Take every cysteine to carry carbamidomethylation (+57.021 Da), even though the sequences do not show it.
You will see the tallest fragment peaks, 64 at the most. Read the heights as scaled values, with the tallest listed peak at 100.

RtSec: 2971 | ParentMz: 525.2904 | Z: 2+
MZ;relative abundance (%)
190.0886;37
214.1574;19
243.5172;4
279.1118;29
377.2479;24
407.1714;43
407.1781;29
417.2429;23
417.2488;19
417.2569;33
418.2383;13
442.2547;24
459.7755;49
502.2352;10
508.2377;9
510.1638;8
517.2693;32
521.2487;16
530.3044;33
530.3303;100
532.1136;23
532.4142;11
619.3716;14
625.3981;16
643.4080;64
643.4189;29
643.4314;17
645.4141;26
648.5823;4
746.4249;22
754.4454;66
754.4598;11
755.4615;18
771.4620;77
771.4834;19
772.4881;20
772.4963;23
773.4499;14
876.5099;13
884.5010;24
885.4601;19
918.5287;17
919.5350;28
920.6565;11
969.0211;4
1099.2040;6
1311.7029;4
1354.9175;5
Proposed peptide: MFQILIER, probability 0.99
Modified residues: none
Precursor mass error: -7.3 ppm
Bond coverage: 6 of 7
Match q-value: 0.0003
From protein: Uncharacterized protein (NEF87_003302, A0ABY6HXE3)
Measured neutral mass: 1048.566 Da
Residues whose order the peaks leave open: E7-R8
Peak labels:
b2 279.1118
b3 407.1781
y3 417.2429
y7++ 459.7755
y4 530.3303
y5-H2O 625.3981
y5 643.4189
b6 746.4249
y6-NH3 754.4454
y6 771.4620
y7 918.5287

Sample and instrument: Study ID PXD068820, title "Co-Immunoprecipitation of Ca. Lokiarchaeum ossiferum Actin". Origin (species): Candidatus Lokiarchaeum ossiferum. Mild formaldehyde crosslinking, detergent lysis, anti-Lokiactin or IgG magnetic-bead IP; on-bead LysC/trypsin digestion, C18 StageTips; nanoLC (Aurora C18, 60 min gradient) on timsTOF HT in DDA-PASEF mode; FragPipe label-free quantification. Recorded for this sample: material: formaldehyde-crosslinked cell lysate; treatment: anti-Lokiactin antibody pull-down; extract: immunoprecipitation, on-bead digest. Peptides were produced with trypsin as the protease. Data acquired on timsTOF HT.